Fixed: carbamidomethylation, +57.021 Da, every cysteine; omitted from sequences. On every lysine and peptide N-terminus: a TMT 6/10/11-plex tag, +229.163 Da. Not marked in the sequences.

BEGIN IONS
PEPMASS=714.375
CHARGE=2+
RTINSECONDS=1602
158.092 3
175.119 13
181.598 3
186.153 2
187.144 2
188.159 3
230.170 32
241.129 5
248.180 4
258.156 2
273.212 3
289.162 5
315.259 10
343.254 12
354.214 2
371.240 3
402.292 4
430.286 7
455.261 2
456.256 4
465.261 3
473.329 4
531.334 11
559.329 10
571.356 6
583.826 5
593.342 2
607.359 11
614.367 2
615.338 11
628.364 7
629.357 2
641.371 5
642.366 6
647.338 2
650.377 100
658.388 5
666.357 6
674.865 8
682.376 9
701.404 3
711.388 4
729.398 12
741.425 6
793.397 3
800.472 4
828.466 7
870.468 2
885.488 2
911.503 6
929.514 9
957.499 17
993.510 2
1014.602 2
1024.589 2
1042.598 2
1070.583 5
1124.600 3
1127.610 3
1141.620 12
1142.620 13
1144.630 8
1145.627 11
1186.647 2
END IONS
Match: LSEM[Oxidation]SVTLM[Oxidation]R (0.99)
Cleavages seen: 6 of 9 | Source protein: Kinesin-like protein KIF1A (Kif1a, F1M4A4) | Protein positions: 1498-1507 | Species: Rattus norvegicus | Measured neutral mass: 1426.735 Da | Residues whose order the peaks leave open: M4-S5, V6-T7, L8-M9
Fragment matches:
* 175.12 = y1
* 343.25 = b1
* 430.29 = b2
* 559.33 = b3
* 793.40 = b5
* 993.51 = b7
* 158.09 = y1-NH3
* 258.16 = y2-CH4SO
* 371.24 = y3-CH4SO
* 571.36 = y5-CH4SO
* 658.39 = y6-CH4SO
* 642.37 = b4-CH4SO
* 729.40 = b5-CH4SO
* 828.47 = b6-CH4SO
* 929.51 = b7-CH4SO
* 1042.60 = b8-CH4SO
* 315.26 = a1
* 402.29 = a2
* 531.33 = a3
* 682.38 = precursor-CH4SO++
* 230.17 = tag ion

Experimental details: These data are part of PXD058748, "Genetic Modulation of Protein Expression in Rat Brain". Source species: Rattus norvegicus. Experimental condition: material: whole brain. The digestion used trypsin. Fragmentation by HCD; spectra measured on Orbitrap Fusion.